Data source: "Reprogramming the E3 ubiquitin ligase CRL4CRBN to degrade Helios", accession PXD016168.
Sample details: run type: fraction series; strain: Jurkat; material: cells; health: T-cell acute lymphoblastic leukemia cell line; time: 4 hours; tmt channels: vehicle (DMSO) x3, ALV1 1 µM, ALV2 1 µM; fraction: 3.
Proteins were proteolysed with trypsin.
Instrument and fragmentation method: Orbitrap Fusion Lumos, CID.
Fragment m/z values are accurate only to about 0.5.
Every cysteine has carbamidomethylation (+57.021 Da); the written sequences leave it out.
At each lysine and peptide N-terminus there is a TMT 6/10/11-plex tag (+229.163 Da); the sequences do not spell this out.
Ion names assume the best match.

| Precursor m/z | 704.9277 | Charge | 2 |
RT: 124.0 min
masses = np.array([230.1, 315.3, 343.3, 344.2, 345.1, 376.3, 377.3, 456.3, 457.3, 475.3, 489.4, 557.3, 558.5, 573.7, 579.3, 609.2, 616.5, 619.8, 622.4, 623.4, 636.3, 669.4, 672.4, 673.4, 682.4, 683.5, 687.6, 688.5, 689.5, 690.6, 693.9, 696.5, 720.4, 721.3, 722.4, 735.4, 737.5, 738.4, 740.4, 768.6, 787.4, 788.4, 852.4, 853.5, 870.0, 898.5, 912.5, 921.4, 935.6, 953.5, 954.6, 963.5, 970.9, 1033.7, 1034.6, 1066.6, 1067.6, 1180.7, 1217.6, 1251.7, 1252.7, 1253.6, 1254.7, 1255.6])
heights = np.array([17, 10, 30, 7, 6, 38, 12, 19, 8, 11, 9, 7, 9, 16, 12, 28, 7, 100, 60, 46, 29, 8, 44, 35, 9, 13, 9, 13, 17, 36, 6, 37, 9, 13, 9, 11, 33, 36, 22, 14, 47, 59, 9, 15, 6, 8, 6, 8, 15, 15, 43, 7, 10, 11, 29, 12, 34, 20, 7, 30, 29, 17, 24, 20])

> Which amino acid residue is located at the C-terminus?
That is lysine (K).

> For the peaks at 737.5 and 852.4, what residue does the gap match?
With a residue mass of 115.0, aspartate (D) matches the gap of 114.9.

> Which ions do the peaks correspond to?
a1 315.3; b1 343.3; y1 376.3; y1 isotope 377.3; b2 456.3; y2 475.3; b3 557.3; y3 622.4; b4 672.4; y4-NH3 720.4; y4 737.5; b5 787.4; y5 852.4; y6-H2O 935.6; y6 953.5; b7 1033.7; y7 1066.6

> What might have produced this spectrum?
LITDDFVK
Confidence: 99%

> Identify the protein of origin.
Melanoma-associated antigen D4 (MAGED4, Q96JG8), residues 548 to 555.

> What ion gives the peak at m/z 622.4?
The peak at m/z 622.4 is the ion y3, which here means the last 3 residues (FVK), charge 1+.